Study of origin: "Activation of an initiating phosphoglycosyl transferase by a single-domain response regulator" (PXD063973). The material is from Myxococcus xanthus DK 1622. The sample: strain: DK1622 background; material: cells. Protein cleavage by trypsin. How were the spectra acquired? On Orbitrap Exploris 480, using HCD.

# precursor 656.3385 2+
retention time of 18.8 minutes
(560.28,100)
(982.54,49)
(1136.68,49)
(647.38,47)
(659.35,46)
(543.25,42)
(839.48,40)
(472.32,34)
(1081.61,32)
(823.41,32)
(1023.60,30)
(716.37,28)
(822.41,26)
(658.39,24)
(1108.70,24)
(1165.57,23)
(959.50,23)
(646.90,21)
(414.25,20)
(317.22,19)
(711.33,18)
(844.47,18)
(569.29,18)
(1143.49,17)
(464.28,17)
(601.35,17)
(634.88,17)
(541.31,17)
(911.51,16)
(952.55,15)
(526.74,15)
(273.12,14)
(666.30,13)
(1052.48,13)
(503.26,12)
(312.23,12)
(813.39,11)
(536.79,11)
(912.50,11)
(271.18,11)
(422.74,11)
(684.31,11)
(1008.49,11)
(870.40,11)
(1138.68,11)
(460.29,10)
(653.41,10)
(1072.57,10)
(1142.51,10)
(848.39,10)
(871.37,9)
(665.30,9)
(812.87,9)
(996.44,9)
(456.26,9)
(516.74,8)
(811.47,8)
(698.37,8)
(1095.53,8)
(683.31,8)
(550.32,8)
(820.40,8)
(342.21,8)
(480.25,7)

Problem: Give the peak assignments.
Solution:
mz,ion
317.22,y3 +GIK
464.28,y4 +F
601.35,y5 +H
716.37,y6 +D
844.47,y7 +K
422.74,y7++
959.50,y8 +D
480.25,y8++
1072.57,y9 +L
536.79,y9++
711.33,b6
848.39,b7 +H
1052.48,b9 +FG
526.74,b9++
1165.57,b10 +I
698.37,y6-H2O

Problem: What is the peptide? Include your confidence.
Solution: [-17.0265]-QQLDKDHFGIK
Confidence: 99%
Apparently also in the isolation window: VLVANRGEIAIR/2 at m/z 655.90, with b3 312.23, y4 472.32, b6 653.41, b8 839.48, b9 952.55, b10 1023.60, b11 1136.68